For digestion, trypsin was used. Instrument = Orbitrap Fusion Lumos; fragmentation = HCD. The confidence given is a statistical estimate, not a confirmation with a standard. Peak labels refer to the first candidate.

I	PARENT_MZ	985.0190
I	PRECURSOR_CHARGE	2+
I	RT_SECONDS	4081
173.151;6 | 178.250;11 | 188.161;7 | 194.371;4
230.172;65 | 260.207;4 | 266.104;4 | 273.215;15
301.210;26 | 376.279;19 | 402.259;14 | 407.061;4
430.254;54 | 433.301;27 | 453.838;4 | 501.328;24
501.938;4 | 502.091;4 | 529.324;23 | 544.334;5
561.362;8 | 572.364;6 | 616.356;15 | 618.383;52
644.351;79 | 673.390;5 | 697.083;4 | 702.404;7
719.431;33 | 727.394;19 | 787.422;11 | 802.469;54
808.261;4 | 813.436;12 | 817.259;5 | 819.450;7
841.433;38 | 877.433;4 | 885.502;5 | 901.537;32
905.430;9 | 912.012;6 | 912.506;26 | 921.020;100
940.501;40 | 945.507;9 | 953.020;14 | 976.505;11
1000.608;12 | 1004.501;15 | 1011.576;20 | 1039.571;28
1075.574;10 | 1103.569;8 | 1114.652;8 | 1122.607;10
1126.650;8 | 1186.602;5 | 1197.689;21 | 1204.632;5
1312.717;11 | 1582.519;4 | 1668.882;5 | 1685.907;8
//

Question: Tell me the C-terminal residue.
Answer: Lysine [K].

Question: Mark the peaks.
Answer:
230.172,cleaved tag
273.215,a1
301.210,b1
376.279,y1
402.259,a2
430.254,b2
433.301,y2
501.328,a3
529.324,b3
544.334,y3-NH3
561.362,y3
616.356,a4
618.383,y4
644.351,b4
702.404,y5-NH3
719.431,y5
727.394,b5-CH4SO
802.469,y6-CH4SO
841.433,b6-CH4SO
877.433,a6
901.537,y7-CH4SO
905.430,b6
940.501,b7-CH4SO
953.020,parent-CH4SO++
976.505,parent-NH3++
1000.608,y8-CH4SO
1004.501,b7
1039.571,b8-CH4SO
1075.574,a8
1103.569,b8
1114.652,y9-CH4SO
1186.602,b9-CH4SO

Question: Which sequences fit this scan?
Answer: [TMT6plex]-AEVDM[Oxidation]NVVM[Oxidation]TGQGK[TMT6plex]
Conf.: secure, 99%
Other candidates: none close

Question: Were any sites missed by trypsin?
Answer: None were missed.